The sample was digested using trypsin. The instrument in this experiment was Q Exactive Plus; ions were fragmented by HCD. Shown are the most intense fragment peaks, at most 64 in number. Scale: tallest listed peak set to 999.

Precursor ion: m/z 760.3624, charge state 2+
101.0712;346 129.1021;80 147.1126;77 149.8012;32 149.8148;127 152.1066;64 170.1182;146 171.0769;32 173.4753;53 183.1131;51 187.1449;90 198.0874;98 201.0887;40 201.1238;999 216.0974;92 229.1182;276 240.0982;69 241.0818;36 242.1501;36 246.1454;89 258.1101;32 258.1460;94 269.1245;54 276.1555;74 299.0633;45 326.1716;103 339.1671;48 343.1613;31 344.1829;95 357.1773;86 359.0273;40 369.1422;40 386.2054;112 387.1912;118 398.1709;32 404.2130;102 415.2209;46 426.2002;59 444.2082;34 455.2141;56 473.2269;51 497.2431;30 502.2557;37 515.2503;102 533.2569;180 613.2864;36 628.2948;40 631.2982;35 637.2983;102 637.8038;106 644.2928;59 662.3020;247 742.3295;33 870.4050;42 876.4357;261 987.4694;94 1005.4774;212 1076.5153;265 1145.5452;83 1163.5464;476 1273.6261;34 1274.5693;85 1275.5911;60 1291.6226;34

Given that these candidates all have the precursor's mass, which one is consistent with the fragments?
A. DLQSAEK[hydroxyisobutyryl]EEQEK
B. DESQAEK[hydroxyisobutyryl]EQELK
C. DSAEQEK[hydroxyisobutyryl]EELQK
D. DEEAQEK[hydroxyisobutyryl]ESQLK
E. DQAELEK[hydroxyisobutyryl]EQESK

Select A (DLQSAEK[hydroxyisobutyryl]EEQEK).

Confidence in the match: high
Matched peaks: 201.1238: a2, 1163.5464: y9, 101.0712: imm Q, 229.1182: b2, 1076.5153: y8, 876.4357: y6, 662.3020: y5, 1005.4774: y7, 533.2569: y4, 387.1912: y3-NH3, 386.2054: y3-H2O, 637.8038: y10-H2O²⁺ iso1, 326.1716: internal-EK[hydroxyisobutyryl]-H2O, 637.2983: y10-H2O²⁺, 515.2503: b5, 404.2130: y3, 198.0874: internal-QS-H2O, 344.1829: internal-EK[hydroxyisobutyryl], 987.4694: b8, 258.1460: y2-H2O, 216.0974: internal-QS, 357.1773: b3, 1274.5693: y10-NH3, 1145.5452: y9-H2O, 129.1021: y1-H2O, 147.1126: y1, 276.1555: y2, 240.0982: internal-EQ-H2O, 644.2928: b6, 426.2002: b4-H2O, 455.2141: internal-EK[hydroxyisobutyryl]E-H2O, 473.2269: internal-EK[hydroxyisobutyryl]E, 339.1671: b3-H2O, 415.2209: internal-AEK[hydroxyisobutyryl], 201.0887: internal-AE, 502.2557: internal-SAEK[hydroxyisobutyryl], 242.1501: internal-LQ, 444.2082: b4, 1291.6226: y10, 258.1101: internal-EQ, 497.2431: b5-H2O